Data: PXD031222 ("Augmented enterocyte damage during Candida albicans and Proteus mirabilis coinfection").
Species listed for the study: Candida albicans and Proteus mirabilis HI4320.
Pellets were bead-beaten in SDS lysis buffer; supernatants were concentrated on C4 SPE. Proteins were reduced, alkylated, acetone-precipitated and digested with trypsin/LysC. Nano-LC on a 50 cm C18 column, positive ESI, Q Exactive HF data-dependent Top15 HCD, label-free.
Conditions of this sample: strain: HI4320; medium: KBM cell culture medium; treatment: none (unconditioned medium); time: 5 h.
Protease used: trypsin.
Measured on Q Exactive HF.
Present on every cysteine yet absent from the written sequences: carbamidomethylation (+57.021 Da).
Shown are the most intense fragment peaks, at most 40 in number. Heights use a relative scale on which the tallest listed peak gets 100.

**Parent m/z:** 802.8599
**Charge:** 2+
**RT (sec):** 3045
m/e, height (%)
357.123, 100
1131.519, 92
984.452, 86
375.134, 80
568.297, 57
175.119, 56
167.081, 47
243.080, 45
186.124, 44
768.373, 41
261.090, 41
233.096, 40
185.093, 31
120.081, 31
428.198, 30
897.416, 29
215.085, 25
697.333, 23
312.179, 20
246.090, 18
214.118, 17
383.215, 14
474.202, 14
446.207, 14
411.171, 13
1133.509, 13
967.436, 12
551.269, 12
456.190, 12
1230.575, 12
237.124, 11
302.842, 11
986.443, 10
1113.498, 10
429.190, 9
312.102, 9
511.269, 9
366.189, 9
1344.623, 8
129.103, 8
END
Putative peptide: EMNVFSEAEGQAHR
Est. probability: 99%
Other possibilities: none
Elemental formula: C66H101N21O24S
Calculated monoisotopic mass: 1603.7049 Da
Explained intensity: 80%
Backbone bonds with an ion: 12 of 13
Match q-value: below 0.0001
Protein: Glutamate synthase [NADPH] large chain (gltB, B4EXM7)
Protein's organism: Proteus mirabilis
Order not fixed by the main ion series: E1-M2
Marked peaks: 120.081: F immonium; 175.119: y1; 186.124: int. NV-CO; 214.118: int. NV; 233.096: a2; 243.080: b2-H2O; 246.090: int. MN; 261.090: b2; 312.179: y2; 357.123: b3-H2O; 366.189: y3-NH3; 375.134: b3; 383.215: y3; 446.207: a4; 456.190: b4-H2O; 474.202: b4; 511.269: y4; 551.269: y5-NH3; 568.297: y5; 697.333: y6; 768.373: y7; 897.416: y8; 984.452: y9; 1113.498: y10-H2O; 1131.519: y10; 1230.575: y11; 1344.623: y12